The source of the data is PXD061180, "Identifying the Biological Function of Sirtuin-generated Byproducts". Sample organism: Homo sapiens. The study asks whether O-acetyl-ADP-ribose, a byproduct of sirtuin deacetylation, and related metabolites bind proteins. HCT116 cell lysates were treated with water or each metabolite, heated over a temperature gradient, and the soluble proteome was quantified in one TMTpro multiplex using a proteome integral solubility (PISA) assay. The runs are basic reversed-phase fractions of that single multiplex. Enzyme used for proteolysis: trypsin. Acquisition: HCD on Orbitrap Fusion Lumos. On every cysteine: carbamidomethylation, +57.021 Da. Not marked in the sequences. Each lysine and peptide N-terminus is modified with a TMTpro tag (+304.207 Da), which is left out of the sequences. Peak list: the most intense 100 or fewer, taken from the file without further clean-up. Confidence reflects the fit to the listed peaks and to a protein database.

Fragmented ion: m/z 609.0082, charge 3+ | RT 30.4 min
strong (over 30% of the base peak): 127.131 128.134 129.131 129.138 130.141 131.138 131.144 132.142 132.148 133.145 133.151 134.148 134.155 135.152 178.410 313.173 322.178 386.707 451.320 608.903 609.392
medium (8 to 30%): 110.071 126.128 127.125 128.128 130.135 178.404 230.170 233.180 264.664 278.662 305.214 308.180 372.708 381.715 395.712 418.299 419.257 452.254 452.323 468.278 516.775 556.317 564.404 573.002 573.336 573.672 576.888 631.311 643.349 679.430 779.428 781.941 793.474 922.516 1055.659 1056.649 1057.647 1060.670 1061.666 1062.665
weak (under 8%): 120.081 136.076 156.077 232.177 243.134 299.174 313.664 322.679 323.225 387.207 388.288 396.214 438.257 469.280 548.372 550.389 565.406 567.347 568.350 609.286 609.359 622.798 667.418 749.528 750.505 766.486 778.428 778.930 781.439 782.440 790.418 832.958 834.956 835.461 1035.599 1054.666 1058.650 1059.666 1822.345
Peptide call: NHSFLENDLK (very strong)
Elemental formula: C69[13C]14H131N17[15N]4O24; Intensity explained: 62%; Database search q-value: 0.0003; Organism: Homo sapiens; Cleavage: one end was not made by the enzyme; Stretches of unproven order: none
Ions assigned: {"110.07": "imm. H", "120.08": "imm. F", "126.13": "reporter", "127.13": "reporter", "127.13": "reporter", "128.13": "reporter", "128.13": "reporter", "129.13": "reporter", "129.14": "reporter", "130.14": "reporter", "130.14": "reporter", "131.14": "reporter", "131.14": "reporter", "132.14": "reporter", "132.15": "reporter", "133.15": "reporter", "133.15": "reporter", "134.15": "reporter", "134.16": "reporter", "135.15": "reporter", "243.13": "internal-LE", "278.66": "b(2)²⁺", "305.21": "whole tag", "313.17": "b(3)-H2O²⁺", "313.66": "b(3)-NH3²⁺", "322.18": "b(3)²⁺", "322.68": "b(3)²⁺ isotope", "386.71": "b(4)-H2O²⁺", "387.21": "b(4)-H2O²⁺ isotope", "395.71": "b(4)²⁺", "396.21": "b(4)²⁺ isotope", "419.26": "b(1)", "451.32": "y(1)", "452.25": "b(5)²⁺", "452.32": "y(1) isotope", "516.78": "b(6)²⁺", "556.32": "b(2)", "564.40": "y(2)", "565.41": "y(2) isotope", "622.80": "b(8)-NH3²⁺", "631.31": "b(8)²⁺", "643.35": "b(3)", "679.43": "y(3)", "790.42": "b(4)", "793.47": "y(4)", "922.52": "y(5)", "1035.60": "y(6)"}